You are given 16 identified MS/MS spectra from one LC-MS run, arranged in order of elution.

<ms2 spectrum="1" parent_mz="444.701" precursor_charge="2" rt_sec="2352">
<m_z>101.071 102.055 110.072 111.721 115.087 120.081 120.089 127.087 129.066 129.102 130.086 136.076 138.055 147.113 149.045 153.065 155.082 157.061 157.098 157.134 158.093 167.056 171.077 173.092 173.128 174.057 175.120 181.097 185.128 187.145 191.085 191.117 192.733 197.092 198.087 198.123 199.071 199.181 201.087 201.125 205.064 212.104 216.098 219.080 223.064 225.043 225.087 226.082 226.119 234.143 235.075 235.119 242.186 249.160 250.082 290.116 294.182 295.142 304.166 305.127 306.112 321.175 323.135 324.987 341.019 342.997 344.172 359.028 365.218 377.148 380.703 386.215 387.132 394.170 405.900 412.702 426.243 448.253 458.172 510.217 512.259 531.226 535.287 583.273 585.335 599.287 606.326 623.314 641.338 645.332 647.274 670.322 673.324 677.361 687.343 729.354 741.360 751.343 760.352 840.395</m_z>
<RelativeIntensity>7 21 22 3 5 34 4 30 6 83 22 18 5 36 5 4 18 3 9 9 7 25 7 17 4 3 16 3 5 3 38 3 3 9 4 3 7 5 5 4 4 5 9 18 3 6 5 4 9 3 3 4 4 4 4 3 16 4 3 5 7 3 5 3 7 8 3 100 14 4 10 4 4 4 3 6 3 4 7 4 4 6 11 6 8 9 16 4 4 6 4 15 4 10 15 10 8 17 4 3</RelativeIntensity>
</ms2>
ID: M[Oxidation]AASM[Oxidation]AFK
Probability: 99%
Modified residues: oxidation on M1 and oxidation on M5; Intensity explained: 39%
Ions assigned:
  120.08 immonium F
  129.10 y1-H2O
  130.09 y1-NH3
  147.11 y1
  155.08 b2-CH4SO
  191.09 a2
  219.08 b2
  226.12 b3-CH4SO
  290.12 b3
  294.18 y2
  306.11 internal ASM[Oxidation]
  365.22 y3
  377.15 b4
  412.70 prec-CH4SO++
  448.25 y4-CH4SO
  512.26 y4
  531.23 b6-CH4SO
  535.29 y5-CH4SO
  599.29 y5
  606.33 y6-CH4SO
  670.32 y6
  677.36 y7-CH4SO
  741.36 y7

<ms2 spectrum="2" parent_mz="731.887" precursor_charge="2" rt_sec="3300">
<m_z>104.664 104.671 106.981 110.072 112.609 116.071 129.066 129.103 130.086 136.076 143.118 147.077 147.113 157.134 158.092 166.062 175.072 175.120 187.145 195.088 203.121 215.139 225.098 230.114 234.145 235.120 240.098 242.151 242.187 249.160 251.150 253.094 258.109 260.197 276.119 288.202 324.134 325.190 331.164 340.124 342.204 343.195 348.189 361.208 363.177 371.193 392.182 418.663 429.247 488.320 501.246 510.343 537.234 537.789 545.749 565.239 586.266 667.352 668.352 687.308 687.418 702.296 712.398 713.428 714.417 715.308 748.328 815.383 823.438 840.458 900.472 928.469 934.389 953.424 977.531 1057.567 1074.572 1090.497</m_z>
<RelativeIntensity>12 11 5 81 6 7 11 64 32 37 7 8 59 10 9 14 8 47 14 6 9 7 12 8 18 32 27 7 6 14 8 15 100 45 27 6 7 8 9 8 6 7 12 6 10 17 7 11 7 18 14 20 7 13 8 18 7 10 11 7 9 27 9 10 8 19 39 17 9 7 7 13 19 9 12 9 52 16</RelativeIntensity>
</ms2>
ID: SSTLPHQSDHILK
Probability: 99%
Modified residues: none; Intensity explained: 57%; Protein's organism: Bordetella bronchiseptica
Ions assigned:
  110.07 immonium H
  129.10 y1-H2O
  130.09 y1-NH3
  147.08 a2
  147.11 y1
  175.07 b2
  187.15 internal TL-CO
  215.14 internal TL
  225.10 internal DH-CO
  235.12 internal PH
  242.19 y2-H2O
  251.15 internal HI
  253.09 internal DH
  258.11 b3-H2O
  260.20 y2
  276.12 b3
  340.12 internal SDH
  348.19 y6-NH3++
  363.18 internal PHQ
  371.19 b4-H2O
  510.34 y4
  537.23 b10-NH3++
  537.79 y9++
  545.75 b10++
  565.24 internal PHQSD
  702.30 internal PHQSDH
  712.40 y6
  823.44 y7-NH3
  840.46 y7
  1074.57 y9
  1090.50 b10

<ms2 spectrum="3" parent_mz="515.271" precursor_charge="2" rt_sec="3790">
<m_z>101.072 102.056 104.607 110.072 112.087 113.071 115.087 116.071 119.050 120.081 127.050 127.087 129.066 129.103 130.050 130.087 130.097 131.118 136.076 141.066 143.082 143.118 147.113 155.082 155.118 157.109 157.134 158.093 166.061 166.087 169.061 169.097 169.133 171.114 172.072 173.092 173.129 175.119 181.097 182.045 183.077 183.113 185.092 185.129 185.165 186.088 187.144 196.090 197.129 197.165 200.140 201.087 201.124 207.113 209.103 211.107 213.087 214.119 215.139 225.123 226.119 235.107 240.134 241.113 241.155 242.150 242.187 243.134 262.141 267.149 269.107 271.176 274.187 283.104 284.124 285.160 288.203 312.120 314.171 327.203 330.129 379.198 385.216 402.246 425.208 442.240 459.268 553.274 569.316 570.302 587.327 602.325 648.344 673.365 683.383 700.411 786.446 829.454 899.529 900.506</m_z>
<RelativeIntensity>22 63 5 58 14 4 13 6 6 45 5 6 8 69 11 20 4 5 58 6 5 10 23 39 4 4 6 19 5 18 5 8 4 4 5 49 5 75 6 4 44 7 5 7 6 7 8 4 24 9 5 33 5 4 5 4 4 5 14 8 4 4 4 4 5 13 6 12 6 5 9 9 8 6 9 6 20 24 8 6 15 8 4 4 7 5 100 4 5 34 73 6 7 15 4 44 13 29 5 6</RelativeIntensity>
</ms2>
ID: EAELQGNLR
Probability: 99%
Modified residues: none; Intensity explained: 51%; Protein's organism: Bordetella bronchiseptica
Ions assigned:
  101.07 immonium Q
  102.06 a1
  112.09 immonium R-NH3
  157.11 y1-H2O
  158.09 y1-NH3
  172.07 internal GN
  173.09 a2
  175.12 y1
  183.08 b2-H2O
  186.09 internal QG
  201.09 b2
  215.14 internal EL-CO
  225.12 internal EL-H2O
  242.15 internal LQ
  243.13 internal EL
  271.18 y2-NH3
  288.20 y2
  312.12 b3-H2O
  314.17 internal AEL
  330.13 b3
  385.22 y3-NH3
  402.25 y3
  425.21 b4-H2O
  442.24 y4-NH3
  459.27 y4
  570.30 y5-NH3
  587.33 y5
  683.38 y6-NH3
  700.41 y6
  829.45 y7
Probable second peptide in the scan: KLIAGGAELR (2+), giving b2 242.19, y6 602.33, y7 673.37, y8 786.45, y9 899.53

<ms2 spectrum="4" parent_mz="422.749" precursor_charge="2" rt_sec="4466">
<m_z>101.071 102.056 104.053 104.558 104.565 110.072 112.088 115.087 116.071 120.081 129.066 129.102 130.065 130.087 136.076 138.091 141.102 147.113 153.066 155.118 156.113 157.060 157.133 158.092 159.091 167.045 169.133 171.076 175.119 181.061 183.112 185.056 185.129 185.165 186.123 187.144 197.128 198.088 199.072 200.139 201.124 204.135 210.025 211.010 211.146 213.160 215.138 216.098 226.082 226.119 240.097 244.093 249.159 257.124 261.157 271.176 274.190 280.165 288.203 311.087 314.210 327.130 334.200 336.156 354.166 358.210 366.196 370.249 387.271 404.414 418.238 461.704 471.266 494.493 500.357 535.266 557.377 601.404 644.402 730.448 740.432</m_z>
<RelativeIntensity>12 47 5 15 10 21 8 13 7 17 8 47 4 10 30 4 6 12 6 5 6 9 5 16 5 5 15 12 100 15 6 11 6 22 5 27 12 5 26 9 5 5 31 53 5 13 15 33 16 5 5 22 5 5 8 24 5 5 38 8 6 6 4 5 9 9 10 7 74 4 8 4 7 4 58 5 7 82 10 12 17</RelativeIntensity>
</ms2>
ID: NETIVLR
Probability: 99%
Modified residues: none; Intensity explained: 44%; Protein's organism: Bordetella bronchiseptica
Ions assigned:
  102.06 immonium E
  112.09 immonium R-NH3
  158.09 y1-NH3
  175.12 y1
  216.10 a2
  226.08 b2-H2O
  244.09 b2
  271.18 y2-NH3
  288.20 y2
  314.21 internal TIV
  327.13 b3-H2O
  370.25 y3-NH3
  387.27 y3
  500.36 y4
  601.40 y5
  730.45 y6

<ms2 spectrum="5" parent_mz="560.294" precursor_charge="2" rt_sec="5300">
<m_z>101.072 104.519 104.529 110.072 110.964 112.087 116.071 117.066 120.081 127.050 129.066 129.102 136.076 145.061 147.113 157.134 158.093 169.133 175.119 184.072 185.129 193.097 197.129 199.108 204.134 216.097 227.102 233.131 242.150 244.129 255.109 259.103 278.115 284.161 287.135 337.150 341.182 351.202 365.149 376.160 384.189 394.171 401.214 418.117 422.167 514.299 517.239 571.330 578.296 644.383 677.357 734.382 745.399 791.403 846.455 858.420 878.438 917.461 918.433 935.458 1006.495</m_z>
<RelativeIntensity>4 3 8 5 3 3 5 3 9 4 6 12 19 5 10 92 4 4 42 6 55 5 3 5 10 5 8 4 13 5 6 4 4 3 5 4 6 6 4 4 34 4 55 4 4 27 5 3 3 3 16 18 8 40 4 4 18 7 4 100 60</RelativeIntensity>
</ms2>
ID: IAGSGGYLPER
Probability: 99%
Modified residues: none; Intensity explained: 79%; Protein's organism: Bordetella bronchiseptica
Ions assigned:
  101.07 internal AG-CO
  112.09 immonium R-NH3
  117.07 internal GS-CO
  127.05 internal GS-H2O
  129.07 internal AG
  136.08 immonium Y
  145.06 internal GS
  157.13 a2
  158.09 y1-NH3
  175.12 y1
  185.13 b2
  199.11 internal PE-CO
  216.10 internal AGS
  227.10 internal PE
  242.15 b3
  259.10 internal GSGG
  278.12 internal GGY
  287.14 y2-NH3
  384.19 y3-NH3
  401.21 y3
  514.30 y4
  677.36 y5
  734.38 y6
  791.40 y7
  878.44 y8
  918.43 y9-NH3
  935.46 y9
  1006.50 y10

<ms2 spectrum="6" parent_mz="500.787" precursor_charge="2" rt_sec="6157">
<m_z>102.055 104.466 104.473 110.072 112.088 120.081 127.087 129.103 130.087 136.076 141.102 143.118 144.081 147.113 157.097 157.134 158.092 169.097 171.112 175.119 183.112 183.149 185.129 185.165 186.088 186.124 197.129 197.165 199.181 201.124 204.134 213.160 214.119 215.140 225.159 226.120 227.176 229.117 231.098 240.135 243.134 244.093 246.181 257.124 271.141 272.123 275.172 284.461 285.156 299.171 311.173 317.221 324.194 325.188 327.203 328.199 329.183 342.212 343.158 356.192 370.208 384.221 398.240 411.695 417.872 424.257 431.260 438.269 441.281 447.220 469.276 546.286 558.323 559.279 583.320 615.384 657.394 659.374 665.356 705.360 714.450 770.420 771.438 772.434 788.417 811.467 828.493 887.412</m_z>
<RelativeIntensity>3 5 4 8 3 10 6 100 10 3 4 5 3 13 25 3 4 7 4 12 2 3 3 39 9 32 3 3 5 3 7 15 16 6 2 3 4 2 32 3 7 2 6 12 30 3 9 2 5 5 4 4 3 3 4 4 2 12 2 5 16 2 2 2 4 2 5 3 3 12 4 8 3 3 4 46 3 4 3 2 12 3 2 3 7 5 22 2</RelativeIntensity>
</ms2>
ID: LVELVGDAGK
Probability: 99%
Modified residues: none; Intensity explained: 36%; Protein's organism: Bordetella bronchiseptica
Ions assigned:
  102.06 immonium E
  129.10 y1-H2O
  130.09 y1-NH3
  147.11 y1
  185.17 a2
  186.12 y2-H2O
  204.13 y2
  213.16 b2
  275.17 y3
  324.19 b3-H2O
  447.22 y5
  546.29 y6
  659.37 y7
  788.42 y8

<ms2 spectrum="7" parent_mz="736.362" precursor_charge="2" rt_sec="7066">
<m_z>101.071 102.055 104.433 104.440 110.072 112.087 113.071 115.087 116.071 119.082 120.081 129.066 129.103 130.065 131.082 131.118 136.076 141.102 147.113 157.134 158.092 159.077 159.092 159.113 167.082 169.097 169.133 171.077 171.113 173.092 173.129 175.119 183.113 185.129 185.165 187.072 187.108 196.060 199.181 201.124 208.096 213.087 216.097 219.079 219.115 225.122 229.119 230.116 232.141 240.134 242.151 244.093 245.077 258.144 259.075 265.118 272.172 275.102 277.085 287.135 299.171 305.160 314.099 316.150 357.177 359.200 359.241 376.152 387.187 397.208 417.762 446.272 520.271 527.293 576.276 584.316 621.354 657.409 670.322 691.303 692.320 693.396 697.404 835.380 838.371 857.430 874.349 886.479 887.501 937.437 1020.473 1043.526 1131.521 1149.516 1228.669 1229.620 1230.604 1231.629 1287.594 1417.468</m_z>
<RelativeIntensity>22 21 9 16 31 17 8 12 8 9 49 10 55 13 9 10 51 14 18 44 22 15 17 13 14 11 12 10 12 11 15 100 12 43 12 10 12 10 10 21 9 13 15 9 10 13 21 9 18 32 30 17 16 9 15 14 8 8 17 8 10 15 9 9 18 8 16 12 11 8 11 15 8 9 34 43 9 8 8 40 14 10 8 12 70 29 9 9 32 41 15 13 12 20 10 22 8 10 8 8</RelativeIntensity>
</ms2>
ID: LADESVC[Carbamidomethyl]IGPAPSR
Probability: 99%
Modified residues: carbamidomethylation on C7; Intensity explained: 21%; Protein's organism: Bordetella bronchiseptica
Ions assigned:
  102.06 immonium E
  112.09 immonium R-NH3
  157.13 a2
  158.09 y1-NH3
  175.12 y1
  185.13 b2
  359.20 y3
  527.29 y5
  584.32 y6
  697.40 y7
  857.43 y8
  1043.53 y10
  1287.59 y12
Probable second peptide in the scan: ASVEM[Oxidation]VFDNTEGR (2+), giving b2 159.08, y2 232.14, b3 258.14, b4 387.19, y5 576.28, y6 691.30, y7 838.37, y8 937.44

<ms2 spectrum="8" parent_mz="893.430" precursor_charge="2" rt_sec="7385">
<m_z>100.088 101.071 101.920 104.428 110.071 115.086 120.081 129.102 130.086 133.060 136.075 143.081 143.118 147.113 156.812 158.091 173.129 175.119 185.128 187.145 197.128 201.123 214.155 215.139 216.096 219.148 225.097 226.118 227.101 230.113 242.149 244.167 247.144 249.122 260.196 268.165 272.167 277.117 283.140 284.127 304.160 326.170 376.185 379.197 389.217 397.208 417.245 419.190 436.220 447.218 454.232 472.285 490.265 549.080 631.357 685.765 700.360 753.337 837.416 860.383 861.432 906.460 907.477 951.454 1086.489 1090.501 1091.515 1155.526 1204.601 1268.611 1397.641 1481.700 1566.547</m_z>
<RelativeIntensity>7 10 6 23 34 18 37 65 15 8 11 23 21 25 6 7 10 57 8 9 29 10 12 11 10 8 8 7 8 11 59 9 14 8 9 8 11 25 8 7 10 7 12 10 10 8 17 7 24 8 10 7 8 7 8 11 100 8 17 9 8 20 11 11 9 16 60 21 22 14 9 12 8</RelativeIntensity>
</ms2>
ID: AAVFELGM[Oxidation]NHPGEIER
Probability: 99%
Modified residues: oxidation on M8; Intensity explained: 48%; Protein's organism: Bordetella bronchiseptica
Ions assigned:
  110.07 immonium H
  115.09 a2
  120.08 immonium F
  143.08 b2
  158.09 y1-NH3
  175.12 y1
  214.16 a3
  242.15 b3
  304.16 y2
  376.19 internal VFE
  389.22 b4
  397.21 internal PGEI
  417.25 y3
  700.36 y6
  837.42 y7
  861.43 prec-CH4SO++
  951.45 y8
  1086.49 b10
  1091.52 y10-CH4SO
  1155.53 y10
  1204.60 y11-CH4SO
  1268.61 y11
  1397.64 y12

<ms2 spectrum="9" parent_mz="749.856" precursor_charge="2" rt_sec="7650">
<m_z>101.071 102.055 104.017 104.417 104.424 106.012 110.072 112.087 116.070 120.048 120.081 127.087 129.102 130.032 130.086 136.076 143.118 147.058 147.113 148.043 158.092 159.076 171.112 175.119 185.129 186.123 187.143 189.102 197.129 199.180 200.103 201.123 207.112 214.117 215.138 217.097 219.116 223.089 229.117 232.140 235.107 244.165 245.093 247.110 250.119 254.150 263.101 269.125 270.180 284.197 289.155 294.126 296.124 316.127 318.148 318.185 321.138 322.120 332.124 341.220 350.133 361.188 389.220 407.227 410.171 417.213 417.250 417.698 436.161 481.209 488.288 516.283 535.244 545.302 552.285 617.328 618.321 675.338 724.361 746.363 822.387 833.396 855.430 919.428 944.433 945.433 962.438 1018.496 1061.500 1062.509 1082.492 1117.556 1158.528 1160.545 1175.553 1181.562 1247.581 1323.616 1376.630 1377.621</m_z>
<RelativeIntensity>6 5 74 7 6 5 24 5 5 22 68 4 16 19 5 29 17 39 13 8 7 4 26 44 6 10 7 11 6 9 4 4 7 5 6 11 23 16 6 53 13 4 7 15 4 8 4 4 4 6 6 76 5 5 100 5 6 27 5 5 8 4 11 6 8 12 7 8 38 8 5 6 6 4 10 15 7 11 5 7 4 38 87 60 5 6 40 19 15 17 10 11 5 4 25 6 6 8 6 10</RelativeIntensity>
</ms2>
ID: GLM[Oxidation]VYPM[Oxidation]GGTIDGR
Probability: 99%
Modified residues: oxidation on M3 and oxidation on M7; Intensity explained: 35%; Protein's organism: Bordetella bronchiseptica
Ions assigned:
  112.09 immonium R-NH3
  136.08 immonium Y
  143.12 a2
  158.09 y1-NH3
  171.11 b2
  175.12 y1
  232.14 y2
  254.15 b3-CH4SO
  318.15 b3
  389.22 a4
  410.17 internal M[Oxidation]VY
  417.21 b4
  516.28 b5-CH4SO
  618.32 y6
  675.34 y7
  855.43 y9-CH4SO
  919.43 y9
  1018.50 y10-CH4SO
  1082.49 y10
  1117.56 y11-CH4SO
  1181.56 y11

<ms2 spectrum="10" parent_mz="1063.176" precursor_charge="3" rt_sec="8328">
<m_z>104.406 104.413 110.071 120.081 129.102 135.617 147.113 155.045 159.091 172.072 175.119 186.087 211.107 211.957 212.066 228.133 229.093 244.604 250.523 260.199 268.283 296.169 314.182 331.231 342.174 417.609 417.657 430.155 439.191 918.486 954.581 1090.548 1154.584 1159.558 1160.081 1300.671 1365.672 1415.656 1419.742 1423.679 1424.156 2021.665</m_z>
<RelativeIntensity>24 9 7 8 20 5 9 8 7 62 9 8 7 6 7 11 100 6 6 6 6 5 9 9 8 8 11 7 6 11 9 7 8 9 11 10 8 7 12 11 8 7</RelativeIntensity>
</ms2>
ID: NGGINADEVSYVNAHGTSTPLGDKNETDALK
Probability: 90%
Modified residues: none; Intensity explained: 64%; Protein's organism: Bordetella bronchiseptica
Ions assigned:
  110.07 immonium H
  129.10 y1-H2O
  147.11 y1
  155.05 b2-NH3
  172.07 b2
  186.09 internal NA
  212.07 b3-NH3
  228.13 internal IN
  229.09 b3
  260.20 y2
  314.18 a4
  331.23 y3
  342.17 b4
  430.16 internal NADE
  439.19 b5-NH3
  918.49 y8
  1090.55 y10
  1159.56 y22++
  1300.67 y12
  1423.68 y27++

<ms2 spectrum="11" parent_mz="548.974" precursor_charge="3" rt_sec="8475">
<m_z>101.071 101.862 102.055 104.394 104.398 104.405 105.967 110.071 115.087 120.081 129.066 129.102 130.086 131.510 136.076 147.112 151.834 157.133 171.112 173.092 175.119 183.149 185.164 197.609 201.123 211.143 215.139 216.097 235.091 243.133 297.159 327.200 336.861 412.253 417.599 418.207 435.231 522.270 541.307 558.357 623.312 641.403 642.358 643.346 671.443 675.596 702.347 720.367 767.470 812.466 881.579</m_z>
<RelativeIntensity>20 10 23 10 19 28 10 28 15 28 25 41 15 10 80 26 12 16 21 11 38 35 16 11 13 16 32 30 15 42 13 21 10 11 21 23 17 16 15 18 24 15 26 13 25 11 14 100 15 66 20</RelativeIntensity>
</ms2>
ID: RLAAETLGLPTSPYR
Probability: 99%
Modified residues: none; Intensity explained: 37%; Protein's organism: Bordetella bronchiseptica
Ions assigned:
  102.06 immonium E
  136.08 immonium Y
  175.12 y1
  418.21 y3-NH3
  435.23 y3
  522.27 y4
  541.31 b5
  623.31 y5
  642.36 b6
  702.35 y6-H2O
  720.37 y6
  812.47 b8

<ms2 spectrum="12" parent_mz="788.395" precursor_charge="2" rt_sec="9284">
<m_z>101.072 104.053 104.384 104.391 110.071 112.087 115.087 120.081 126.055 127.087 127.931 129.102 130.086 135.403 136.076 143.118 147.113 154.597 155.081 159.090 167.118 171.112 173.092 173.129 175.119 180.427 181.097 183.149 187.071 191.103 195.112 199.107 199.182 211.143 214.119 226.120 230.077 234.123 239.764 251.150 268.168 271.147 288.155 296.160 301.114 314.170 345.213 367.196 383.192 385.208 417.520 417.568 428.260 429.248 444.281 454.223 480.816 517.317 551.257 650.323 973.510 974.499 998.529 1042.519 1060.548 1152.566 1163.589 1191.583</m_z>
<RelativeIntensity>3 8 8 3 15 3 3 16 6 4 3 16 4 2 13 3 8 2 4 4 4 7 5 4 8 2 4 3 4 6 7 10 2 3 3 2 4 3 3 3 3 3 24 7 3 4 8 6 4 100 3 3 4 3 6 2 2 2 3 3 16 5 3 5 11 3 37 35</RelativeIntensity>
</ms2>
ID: LSARPSFVDSMPPTA
Probability: 90%
Modified residues: none; Intensity explained: 60%; Protein's organism: Bordetella bronchiseptica
Ions assigned:
  104.05 immonium M
  112.09 immonium R-NH3
  120.08 immonium F
  167.12 internal PP-CO
  171.11 internal PT-CO
  173.09 y2-H2O
  173.13 a2
  181.10 internal PT-H2O
  191.10 y2
  195.11 internal PP
  199.11 internal PT
  288.16 y3
  296.16 internal PPT
  367.20 y4-H2O
  385.21 y4
  428.26 b4
  973.51 b9
  1060.55 b10
  1163.59 a11
  1191.58 b11

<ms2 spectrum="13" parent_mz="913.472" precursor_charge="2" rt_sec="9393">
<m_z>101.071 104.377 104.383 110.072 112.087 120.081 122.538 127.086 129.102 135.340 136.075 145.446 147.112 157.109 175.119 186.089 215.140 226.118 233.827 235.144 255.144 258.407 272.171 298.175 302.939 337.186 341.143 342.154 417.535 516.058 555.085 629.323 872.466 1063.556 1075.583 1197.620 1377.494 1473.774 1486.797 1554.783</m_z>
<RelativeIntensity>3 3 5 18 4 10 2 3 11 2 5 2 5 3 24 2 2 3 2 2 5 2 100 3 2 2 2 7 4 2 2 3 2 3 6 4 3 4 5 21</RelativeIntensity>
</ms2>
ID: RAYAIAPEPLDLEDPR
Probability: 90%
Modified residues: none; Intensity explained: 58%; Protein's organism: Bordetella bronchiseptica
Ions assigned:
  112.09 immonium R-NH3
  136.08 immonium Y
  157.11 y1-H2O
  175.12 y1
  255.14 y2-NH3
  272.17 y2
  629.32 y5
  872.47 b8
  1197.62 b11
  1554.78 b14

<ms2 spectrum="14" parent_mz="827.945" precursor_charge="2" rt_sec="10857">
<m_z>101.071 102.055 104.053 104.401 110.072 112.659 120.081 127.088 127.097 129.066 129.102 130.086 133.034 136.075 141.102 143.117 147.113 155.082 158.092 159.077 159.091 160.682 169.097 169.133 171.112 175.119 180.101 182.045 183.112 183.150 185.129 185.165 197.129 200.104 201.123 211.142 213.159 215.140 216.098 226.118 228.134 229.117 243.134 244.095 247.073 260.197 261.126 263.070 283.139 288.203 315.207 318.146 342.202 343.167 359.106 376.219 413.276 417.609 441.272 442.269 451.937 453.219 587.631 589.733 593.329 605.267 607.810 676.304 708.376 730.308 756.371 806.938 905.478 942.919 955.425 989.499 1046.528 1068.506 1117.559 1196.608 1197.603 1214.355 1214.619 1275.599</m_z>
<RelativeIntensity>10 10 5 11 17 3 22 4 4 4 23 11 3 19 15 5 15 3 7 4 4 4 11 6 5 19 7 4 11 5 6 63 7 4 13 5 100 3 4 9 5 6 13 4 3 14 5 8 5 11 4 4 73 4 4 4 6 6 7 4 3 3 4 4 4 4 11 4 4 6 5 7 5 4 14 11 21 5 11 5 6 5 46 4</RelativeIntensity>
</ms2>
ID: VLEVPAGPGQNAFDIK
Probability: 99%
Modified residues: none; Intensity explained: 65%; Protein's organism: Bordetella bronchiseptica
Ions assigned:
  101.07 immonium Q
  102.06 immonium E
  120.08 immonium F
  127.09 internal GP-CO
  129.07 internal AG
  129.10 y1-H2O
  130.09 y1-NH3
  141.10 internal PA-CO
  147.11 y1
  155.08 internal GP
  169.10 internal PA
  169.13 internal VP-CO
  185.17 a2
  197.13 internal VP
  201.12 internal EV-CO
  213.16 b2
  215.14 internal LE-CO
  226.12 internal PAG
  229.12 internal EV
  243.13 internal LE
  260.20 y2
  283.14 internal PGQ
  342.20 b3
  413.28 a4
  441.27 b4
  593.33 y5
  607.81 y12++
  989.50 y9
  1046.53 y10
  1117.56 y11
  1196.61 y12-H2O
  1197.60 y12-NH3
  1214.62 y12

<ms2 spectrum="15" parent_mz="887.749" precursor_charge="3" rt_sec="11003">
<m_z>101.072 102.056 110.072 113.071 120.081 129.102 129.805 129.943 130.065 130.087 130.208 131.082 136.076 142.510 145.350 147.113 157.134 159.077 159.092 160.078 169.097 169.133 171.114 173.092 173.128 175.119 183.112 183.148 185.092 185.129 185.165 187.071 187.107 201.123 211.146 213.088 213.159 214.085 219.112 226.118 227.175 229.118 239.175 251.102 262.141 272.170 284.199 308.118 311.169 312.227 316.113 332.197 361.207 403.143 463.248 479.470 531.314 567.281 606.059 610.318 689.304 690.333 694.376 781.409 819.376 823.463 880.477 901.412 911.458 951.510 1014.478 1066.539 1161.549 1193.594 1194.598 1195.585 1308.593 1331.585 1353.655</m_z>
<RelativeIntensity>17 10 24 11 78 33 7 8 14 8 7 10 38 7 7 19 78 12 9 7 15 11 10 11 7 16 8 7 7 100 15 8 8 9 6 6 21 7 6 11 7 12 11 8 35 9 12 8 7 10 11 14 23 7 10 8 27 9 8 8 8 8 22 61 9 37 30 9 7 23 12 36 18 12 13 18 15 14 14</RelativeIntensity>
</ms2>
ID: IAVDTERDNFM[Oxidation]SAEDAVSYGLVDK
Probability: 99%
Modified residues: oxidation on M11; Intensity explained: 65%; Protein's organism: Bordetella bronchiseptica
Ions assigned:
  102.06 immonium E
  120.08 immonium F
  129.10 y1-H2O
  130.09 y1-NH3
  131.08 internal SA-CO
  136.08 immonium Y
  147.11 y1
  157.13 a2
  159.08 internal SA
  169.10 internal VS-H2O
  171.11 internal AV
  185.13 b2
  185.17 internal LV-CO
  187.07 internal DA
  187.11 internal VS
  213.16 internal LV
  251.10 internal SY
  262.14 y2
  284.20 b3
  316.11 internal AED
  361.21 y3
  403.14 internal SAED
  531.31 y5
  689.30 b12-H2O++
  694.38 y6
  781.41 y7
  880.48 y8
  951.51 y9
  1014.48 b9
  1066.54 y10
  1161.55 b10
  1195.59 y11
  1308.59 b11
  1353.66 y13

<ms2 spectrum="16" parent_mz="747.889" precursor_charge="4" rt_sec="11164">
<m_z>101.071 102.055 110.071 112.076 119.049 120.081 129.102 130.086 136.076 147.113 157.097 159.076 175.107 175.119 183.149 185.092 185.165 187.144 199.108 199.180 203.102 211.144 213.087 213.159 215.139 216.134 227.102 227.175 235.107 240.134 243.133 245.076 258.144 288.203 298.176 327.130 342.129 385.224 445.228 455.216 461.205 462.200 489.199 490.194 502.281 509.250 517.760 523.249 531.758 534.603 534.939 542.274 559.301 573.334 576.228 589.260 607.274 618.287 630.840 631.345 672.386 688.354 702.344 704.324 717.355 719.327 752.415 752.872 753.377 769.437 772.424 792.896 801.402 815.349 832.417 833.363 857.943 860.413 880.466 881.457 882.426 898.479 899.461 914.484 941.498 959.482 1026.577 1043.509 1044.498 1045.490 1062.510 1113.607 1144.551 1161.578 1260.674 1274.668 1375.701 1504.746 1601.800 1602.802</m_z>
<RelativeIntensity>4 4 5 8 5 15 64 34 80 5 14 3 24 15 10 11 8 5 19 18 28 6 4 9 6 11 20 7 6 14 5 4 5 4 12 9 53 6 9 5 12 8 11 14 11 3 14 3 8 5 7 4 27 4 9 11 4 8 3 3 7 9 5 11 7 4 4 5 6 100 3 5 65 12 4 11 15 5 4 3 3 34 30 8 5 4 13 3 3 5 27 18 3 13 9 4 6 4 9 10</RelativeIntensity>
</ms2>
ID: TTLEKPDNYVILPEDFSKEPLGPMVR
Probability: 99%
Modified residues: none; Intensity explained: 77%; Protein's organism: Bordetella bronchiseptica
Ions assigned:
  102.06 immonium E
  120.08 immonium F
  136.08 immonium Y
  175.11 a2
  175.12 y1
  183.15 internal LP-CO
  185.09 b2-H2O
  185.17 internal VI-CO
  187.14 internal TL-CO
  199.11 internal PE-CO
  199.18 internal IL-CO
  203.10 b2
  211.14 internal LP
  213.09 internal PD
  213.16 internal VI
  215.14 internal TL
  216.13 internal SK
  227.10 internal PE
  227.18 internal IL
  235.11 internal FS
  240.13 internal EK-H2O
  243.13 y4-NH3++
  245.08 internal ED
  258.14 internal EK
  298.18 b3-H2O
  327.13 internal PDN
  342.13 internal PED
  385.22 y7++
  445.23 b4
  455.22 internal LPED
  489.20 internal PEDF
  490.19 internal PDNY
  502.28 y4
  523.25 b9-NH3++
  531.76 b9++
  534.60 y14+++
  534.94 y14+++ isotope
  542.27 y5-NH3
  559.30 y5
  576.23 internal PEDFS
  589.26 internal PDNYV
  630.84 y11++
  631.35 y11++ isotope
  672.39 y6
  688.35 y12++
  702.34 internal PDNYVI
  704.32 internal PEDFSK
  752.42 y7-NH3
  752.87 y13++
  753.38 y13++ isotope
  769.44 y7
  792.90 y14-NH3++
  801.40 y14++
  857.94 y15++
  880.47 y8-H2O
  881.46 y8-NH3
  882.43 b8-NH3
  898.48 y8
  914.48 y16++
  1026.58 y9
  1044.50 b9-H2O
  1045.49 b9-NH3
  1062.51 b9
  1113.61 y10
  1144.55 b10-NH3
  1161.58 b10
  1260.67 y11
  1274.67 b11
  1375.70 y12
  1504.75 y13
  1601.80 y14
  1602.80 y14 isotope

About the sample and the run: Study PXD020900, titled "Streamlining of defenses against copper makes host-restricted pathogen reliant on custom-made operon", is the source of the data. The sample was prepared from Bordetella bronchiseptica. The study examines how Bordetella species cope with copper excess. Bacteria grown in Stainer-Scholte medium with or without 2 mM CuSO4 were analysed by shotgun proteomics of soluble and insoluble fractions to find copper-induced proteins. Sample conditions: material: cells; medium: Stainer-Scholte medium. Digestion: trypsin. Data were collected on Q Exactive.